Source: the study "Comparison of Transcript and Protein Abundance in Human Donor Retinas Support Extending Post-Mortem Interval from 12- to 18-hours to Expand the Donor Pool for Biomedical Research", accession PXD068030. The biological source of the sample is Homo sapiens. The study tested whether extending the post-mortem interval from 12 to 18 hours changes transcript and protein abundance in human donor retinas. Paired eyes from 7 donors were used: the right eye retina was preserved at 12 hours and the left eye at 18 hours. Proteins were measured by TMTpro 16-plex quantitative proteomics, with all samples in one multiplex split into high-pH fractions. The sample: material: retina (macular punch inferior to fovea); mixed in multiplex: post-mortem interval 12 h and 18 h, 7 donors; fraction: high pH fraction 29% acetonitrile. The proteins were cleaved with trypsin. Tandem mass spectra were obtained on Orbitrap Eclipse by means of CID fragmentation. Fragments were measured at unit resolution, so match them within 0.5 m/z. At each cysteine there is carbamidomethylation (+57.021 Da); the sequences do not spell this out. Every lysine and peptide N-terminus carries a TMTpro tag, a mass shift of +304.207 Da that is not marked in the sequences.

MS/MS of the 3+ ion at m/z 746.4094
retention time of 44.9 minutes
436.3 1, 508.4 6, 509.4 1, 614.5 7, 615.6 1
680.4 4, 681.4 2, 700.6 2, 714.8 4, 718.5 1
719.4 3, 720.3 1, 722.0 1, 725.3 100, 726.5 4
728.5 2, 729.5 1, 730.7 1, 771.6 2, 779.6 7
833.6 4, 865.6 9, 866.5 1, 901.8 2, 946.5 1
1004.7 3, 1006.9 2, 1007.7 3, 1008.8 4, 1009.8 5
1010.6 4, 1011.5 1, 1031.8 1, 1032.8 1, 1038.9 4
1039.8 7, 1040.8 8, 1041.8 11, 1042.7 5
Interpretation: MLM[Oxidation]AAGDKDGDGK
Probability correct: 0.85
Other candidates: M[Oxidation]LMAAGDKDGDGK [0.10]
Molecular formula: C76[13C]21H164N18[15N]6O30S2
Error: +2.3 ppm
Protein match: Parvalbumin alpha (PVALB, P20472)
Residues: 85-97
Measured neutral mass: 2236.206 Da
Order not fixed by the main ion series: M1-D7, K8-D9, G10-D11, G12-K13
Interpreted peaks, taking the likeliest candidate: 508.4 = y2 | 509.4 = y2 13C | 614.5 = y6++ | 680.4 = y4 | 681.4 = y4 13C | 779.6 = b9++ | 865.6 = b11++